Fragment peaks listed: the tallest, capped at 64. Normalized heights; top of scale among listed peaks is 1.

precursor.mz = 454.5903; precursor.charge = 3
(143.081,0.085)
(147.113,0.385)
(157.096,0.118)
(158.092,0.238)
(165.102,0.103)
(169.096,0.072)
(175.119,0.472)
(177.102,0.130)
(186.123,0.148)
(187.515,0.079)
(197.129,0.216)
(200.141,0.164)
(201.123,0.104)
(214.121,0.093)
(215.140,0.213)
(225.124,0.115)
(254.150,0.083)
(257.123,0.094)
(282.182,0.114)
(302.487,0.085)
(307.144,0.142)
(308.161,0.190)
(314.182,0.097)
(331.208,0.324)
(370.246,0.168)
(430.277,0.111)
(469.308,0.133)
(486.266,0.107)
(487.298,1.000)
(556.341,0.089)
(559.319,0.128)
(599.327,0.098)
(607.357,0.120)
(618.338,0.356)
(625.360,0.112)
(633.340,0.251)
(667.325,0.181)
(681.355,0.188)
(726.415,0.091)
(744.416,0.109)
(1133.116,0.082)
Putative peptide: K[+57.0215]IAVSSTMGVGVR
Confidence: low, 50%
Not ruled out: [+57.0215]-KIAVSSTMGVGVR - very low, 35%
The doubt is over which residue is modified.
Protein: Large ribosomal subunit protein uL1 (rplA, Q1LI17) | Protein's organism: Cupriavidus metallidurans | Measured neutral mass: 1360.749 Da
Interpreted peaks for the first candidate: internal GV 157.096, y1-NH3 158.092, y1 175.119, b2-NH3 282.182, y3-NH3 314.182, y3 331.208, b3 370.246, y4 430.277, b4 469.308, y5 487.298, b5 556.341, y6 618.338, b6-H2O 625.360, b7-H2O 726.415

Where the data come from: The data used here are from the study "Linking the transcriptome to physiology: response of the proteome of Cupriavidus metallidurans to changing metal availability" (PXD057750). The sample analysed here came from Cupriavidus metallidurans CH34. Conditions of this sample: medium: Tris-buffered mineral salt medium with sodium gluconate. Proteins were cut into peptides with trypsin. These are HCD spectra acquired on Orbitrap Exploris 480.